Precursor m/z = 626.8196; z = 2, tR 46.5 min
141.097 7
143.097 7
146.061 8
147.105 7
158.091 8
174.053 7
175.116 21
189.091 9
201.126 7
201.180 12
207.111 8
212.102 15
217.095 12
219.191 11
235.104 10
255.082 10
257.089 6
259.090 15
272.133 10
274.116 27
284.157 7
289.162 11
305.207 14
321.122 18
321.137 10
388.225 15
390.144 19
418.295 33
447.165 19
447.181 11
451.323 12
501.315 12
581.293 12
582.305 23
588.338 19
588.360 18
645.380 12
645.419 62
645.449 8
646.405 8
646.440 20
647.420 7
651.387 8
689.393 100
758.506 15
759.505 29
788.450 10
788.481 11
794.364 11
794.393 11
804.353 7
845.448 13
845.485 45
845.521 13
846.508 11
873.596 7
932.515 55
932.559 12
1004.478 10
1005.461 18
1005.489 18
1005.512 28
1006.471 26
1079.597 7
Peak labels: 175.116: y1; 289.162: y2; 388.225: y3; 501.315: y4; 588.338: y5; 689.393: y6; 788.450: y7; 845.485: y8; 932.515: y9; 1079.597: y10; 321.122: b2; 158.091: y1-17; 272.133: y2-17; 390.144: b3-18; 447.165: b4-18; 146.061: a1
Hits:
#1 [Acetyl]-MFSGVTSLVNR (99%)
Modifications: acetylation on the N-terminus
Elemental formula: C54H89N15O17S
Error: -2.8 ppm
Explained intensity: 36%
Bonds covered: 10 of 10
Order not fixed by the main ion series: none

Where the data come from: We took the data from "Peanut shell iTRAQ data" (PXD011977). In terms of species, the sample is from Arachis hypogaea. iTRAQ-labelled peptides pooled, fractionated by high-pH (pH 9.8) reversed-phase HPLC on a Prominence system, fractions analysed on a TripleTOF 5600. Sample conditions: run type: fraction series; material: shell; extract: high-pH reversed-phase peptide fraction; itraq channels: mixed treatment conditions. Enzymatic digestion was performed using trypsin. Acquired on TripleTOF 5600.